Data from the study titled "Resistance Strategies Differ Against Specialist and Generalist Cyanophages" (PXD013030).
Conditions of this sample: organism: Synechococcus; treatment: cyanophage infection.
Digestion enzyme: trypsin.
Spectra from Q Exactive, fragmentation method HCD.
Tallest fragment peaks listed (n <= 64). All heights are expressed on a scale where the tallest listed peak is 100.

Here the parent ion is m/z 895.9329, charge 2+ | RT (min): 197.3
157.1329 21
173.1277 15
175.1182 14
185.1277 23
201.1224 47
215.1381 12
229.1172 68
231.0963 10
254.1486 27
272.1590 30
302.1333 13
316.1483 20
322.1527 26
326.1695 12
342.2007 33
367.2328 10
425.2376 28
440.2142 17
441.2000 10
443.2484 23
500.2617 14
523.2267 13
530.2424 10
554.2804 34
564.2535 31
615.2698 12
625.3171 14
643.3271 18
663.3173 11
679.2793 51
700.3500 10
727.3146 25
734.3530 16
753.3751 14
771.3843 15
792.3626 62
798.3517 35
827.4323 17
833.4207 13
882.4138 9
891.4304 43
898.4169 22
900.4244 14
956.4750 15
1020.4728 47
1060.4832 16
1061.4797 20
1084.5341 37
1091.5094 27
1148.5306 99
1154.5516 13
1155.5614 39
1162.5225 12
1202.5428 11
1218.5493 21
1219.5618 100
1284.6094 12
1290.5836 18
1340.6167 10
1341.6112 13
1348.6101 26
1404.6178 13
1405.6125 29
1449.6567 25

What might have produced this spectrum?
#1 DILTEAGAEVLDNQM(ox)R (99%)

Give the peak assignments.
175.1182,y1
201.1224,a2
215.1381,internal LT
229.1172,b2
231.0963,internal TE
302.1333,internal TEA
322.1527,y2
342.2007,b3
425.2376,b4-H2O
443.2484,b4
554.2804,b5-H2O
564.2535,y4
625.3171,b6-H2O
643.3271,b6
679.2793,y5
700.3500,b7
753.3751,b8-H2O
771.3843,b8
792.3626,y6
827.4323,y7-CH4SO
882.4138,b9-H2O
891.4304,y7
900.4244,b9
956.4750,y8-CH4SO
1020.4728,y8
1084.5341,y10-CH4SO
1091.5094,y9
1148.5306,y10
1202.5428,y11-NH3
1219.5618,y11
1284.6094,y12-CH4SO
1348.6101,y12
1449.6567,y13

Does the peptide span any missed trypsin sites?
No site was missed.